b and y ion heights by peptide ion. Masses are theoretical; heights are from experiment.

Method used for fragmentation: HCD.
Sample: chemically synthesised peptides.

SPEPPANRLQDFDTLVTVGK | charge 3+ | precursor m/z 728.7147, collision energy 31
147.11   8 y1
185.09   56 b2
204.13   37 y2
303.20   18 y3
314.13   40 b3
404.25   30 y4
411.19   3 b4
503.32   10 y5
616.40   3 y6
717.45   9 y7
746.41   2 y13++
803.43   4 y14++
832.48   4 y8
838.95   9 y15++
841.41   3 b15++
887.48   52 y16++
936.00   100 y17++
979.55   7 y9
1000.53   13 y18++
1094.57   3 y10

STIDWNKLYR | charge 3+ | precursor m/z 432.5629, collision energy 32
175.12   86 y1
189.09   31 b2
338.18   44 y2
347.21   13 y5++
440.25   62 y6++
451.27   72 y3
497.76   100 y7++
554.30   48 y8++
579.36   58 y4
604.82   9 y9++
693.40   93 y5
879.48   51 y6
994.51   64 y7

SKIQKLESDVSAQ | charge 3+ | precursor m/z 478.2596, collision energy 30
147.08   100 y1
216.13   22 b2
218.11   20 y2
305.15   2 y3
329.22   9 b3
457.28   11 b4
457.77   3 b8++
515.28   35 b9++
564.82   10 b10++
585.37   3 b5
608.33   9 b11++
643.85   5 b12++
673.37   1 y12++
698.46   3 b6
827.50   3 b7
914.53   3 b8
1029.56   6 b9
1128.63   2 b10

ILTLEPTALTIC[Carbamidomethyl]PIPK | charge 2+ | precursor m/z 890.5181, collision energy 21
227.18   7 b2
244.17   11 y2
328.22   12 b3
441.31   7 b4
454.30   5 y4
570.35   48 b5
605.85   13 y11++
614.33   10 y5
667.40   1 b6
670.37   5 y12++
726.91   2 y13++
727.42   5 y6
777.43   11 y14++
828.46   10 y7
833.98   2 y15++
839.49   4 b8
941.55   9 y8
952.57   3 b9
1012.59   3 y9
1053.62   1 b10
1113.63   2 y10
1166.70   1 b11
1210.69   100 y11
1326.73   1 b12
1339.73   15 y12
1452.81   4 y13
1536.87   3 b14
1553.86   4 y14

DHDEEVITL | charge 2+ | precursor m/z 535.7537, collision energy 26
132.10   20 y1
233.15   81 y2
253.09   5 b2
346.23   3 y3
363.14   2 b6++
368.12   3 b3
419.68   3 b7++
470.21   23 b8++
497.16   5 b4
626.21   25 b5
725.27   100 b6
838.36   62 b7
939.41   11 b8

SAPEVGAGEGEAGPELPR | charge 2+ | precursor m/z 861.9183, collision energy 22
272.17   8 y2
385.17   4 b4
385.26   2 y3
484.24   7 b5
541.26   2 b6
611.35   4 y5
612.30   5 b7
668.37   7 y6
669.32   1 b8
669.84   4 y14++
739.41   5 y7
782.88   100 y16++
798.36   4 b9
818.40   1 y17++
868.45   1 y8
925.47   8 y9
984.43   2 b11
1054.52   3 y10
1055.46   3 b12
1111.54   11 y11
1112.49   3 b13
1182.57   4 y12
1239.60   18 y13
1338.66   4 y14
1451.66   3 b16

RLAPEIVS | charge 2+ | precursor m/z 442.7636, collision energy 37
106.05   5 y1
205.12   6 y2
341.23   8 b3
567.32   100 b5
680.41   29 b6
779.48   1 b7

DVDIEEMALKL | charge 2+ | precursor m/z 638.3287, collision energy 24
132.10   15 y1
215.10   63 b2
260.20   57 y2
330.13   77 b3
373.28   13 y3
443.21   23 b4
444.32   13 y4
473.77   3 y8++
531.28   3 y9++
572.26   10 b5
572.78   10 b10++
575.36   13 y5
580.82   1 y10++
701.30   10 b6
704.40   24 y6
832.34   9 b7
833.44   68 y7
903.38   34 b8
946.53   27 y8
1016.46   28 b9
1061.55   100 y9
1144.56   1 b10

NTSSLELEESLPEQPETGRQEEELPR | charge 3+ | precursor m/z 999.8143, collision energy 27
175.12   1 y1
216.10   16 b2
272.17   1 y2
303.13   2 b3
385.26   2 y3
390.16   3 b4
503.25   3 b5
514.30   2 y4
607.81   2 y10++
632.29   7 b6
643.34   2 y5
720.86   17 y12++
745.37   5 b7
784.89   7 y13++
874.42   5 b8
897.93   100 y15++
900.44   2 y7
954.48   21 y16++
997.99   35 y17++
1003.46   3 b9
1062.51   37 y18++
1090.49   2 b10
1127.04   49 y19++
1183.58   40 y20++
1203.57   2 b11
1248.10   37 y21++
1304.64   10 y22++
1348.16   12 y23++
1391.67   12 y24++